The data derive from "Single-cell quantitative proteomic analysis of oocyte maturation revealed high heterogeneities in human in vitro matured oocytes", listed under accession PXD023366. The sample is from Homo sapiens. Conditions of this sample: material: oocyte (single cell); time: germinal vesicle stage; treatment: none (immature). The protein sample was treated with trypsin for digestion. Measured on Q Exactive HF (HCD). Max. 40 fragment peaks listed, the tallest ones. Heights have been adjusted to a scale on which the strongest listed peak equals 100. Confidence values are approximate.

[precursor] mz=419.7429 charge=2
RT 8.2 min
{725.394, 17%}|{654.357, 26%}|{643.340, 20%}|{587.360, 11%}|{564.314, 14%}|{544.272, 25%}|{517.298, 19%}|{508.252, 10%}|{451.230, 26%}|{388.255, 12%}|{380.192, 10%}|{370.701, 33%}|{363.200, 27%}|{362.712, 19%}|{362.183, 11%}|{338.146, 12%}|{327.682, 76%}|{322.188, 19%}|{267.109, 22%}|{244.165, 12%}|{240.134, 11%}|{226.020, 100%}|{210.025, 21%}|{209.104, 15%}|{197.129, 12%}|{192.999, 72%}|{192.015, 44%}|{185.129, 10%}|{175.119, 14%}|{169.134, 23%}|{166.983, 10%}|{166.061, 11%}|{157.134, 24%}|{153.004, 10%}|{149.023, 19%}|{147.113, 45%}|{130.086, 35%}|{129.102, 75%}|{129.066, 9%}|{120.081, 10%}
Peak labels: 129.102 -> y1-H2O, 130.086 -> y1-NH3, 147.113 -> y1, 157.134 -> a2, 185.129 -> b2, 322.188 -> b3, 327.682 -> y5++, 338.146 -> int. AHE, 362.183 -> int. HEL-H2O, 363.200 -> y6++, 380.192 -> int. HEL, 388.255 -> y3, 451.230 -> b4, 508.252 -> int. HELQ, 517.298 -> y4, 564.314 -> b5, 654.357 -> y5, 725.394 -> y6
Proposed sequence: LAHELQK
Posterior probability: 0.99
Formula: C37H63N11O11 | Calculated mass: 837.4709 Da | Protein: NACHT, LRR and PYD domains-containing protein 2 (NLRP2, Q9NX02) | Residues: 35-41 | Stretches of unproven order: none